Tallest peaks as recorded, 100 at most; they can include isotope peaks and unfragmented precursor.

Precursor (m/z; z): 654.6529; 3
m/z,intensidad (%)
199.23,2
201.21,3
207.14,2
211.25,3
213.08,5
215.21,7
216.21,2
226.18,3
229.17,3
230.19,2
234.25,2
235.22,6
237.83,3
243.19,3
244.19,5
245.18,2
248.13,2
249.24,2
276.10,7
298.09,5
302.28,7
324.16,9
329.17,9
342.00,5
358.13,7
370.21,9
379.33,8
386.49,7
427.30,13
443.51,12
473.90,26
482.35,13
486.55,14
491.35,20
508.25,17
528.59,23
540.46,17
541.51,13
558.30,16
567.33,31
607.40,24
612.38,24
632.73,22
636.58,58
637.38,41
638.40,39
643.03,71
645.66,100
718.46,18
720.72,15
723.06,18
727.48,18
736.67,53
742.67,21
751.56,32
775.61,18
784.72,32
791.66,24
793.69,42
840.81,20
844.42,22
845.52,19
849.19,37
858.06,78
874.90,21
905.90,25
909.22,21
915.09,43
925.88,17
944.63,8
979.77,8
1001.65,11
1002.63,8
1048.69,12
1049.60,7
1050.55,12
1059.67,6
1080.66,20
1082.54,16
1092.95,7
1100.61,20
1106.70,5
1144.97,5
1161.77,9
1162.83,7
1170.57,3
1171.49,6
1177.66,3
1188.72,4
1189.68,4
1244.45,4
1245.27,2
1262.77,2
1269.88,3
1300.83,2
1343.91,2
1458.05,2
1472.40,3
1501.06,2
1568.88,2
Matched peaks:
- 215.21: b2
- 248.13: y2
- 302.28: b3
- 379.33: b7++
- 491.35: y4
- 643.03: b12++
- 727.48: b13-H2O++
- 736.67: b13++
- 793.69: b14++
- 844.42: y7-H2O
- 849.19: b15-H2O++
- 858.06: b15++
- 874.90: y15++
- 905.90: b16-H2O++
- 915.09: b16++
- 1001.65: b9
- 1002.63: b9 13C
- 1082.54: b10-H2O
- 1100.61: b10
- 1568.88: b14-NH3
Peptide: LTSIQTLEDVKGWNEND [0.98]
Mods: none
Monoisotopic mass: 1960.9378 Da
Share of listed intensity explained: 34%
Cleavages seen: 10 of 16
Observed mass: 1960.937 Da

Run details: The sample material stems from Staphylococcus aureus subsp. aureus str. Newman. Sample details: strain: Newman; material: cells; medium: chemically defined medium without methionine; treatment: methionine addition after methionine deprivation; dose: 10 mM methionine. Digestion enzyme: trypsin. Fragments were measured at unit resolution, so match them within 0.5 m/z.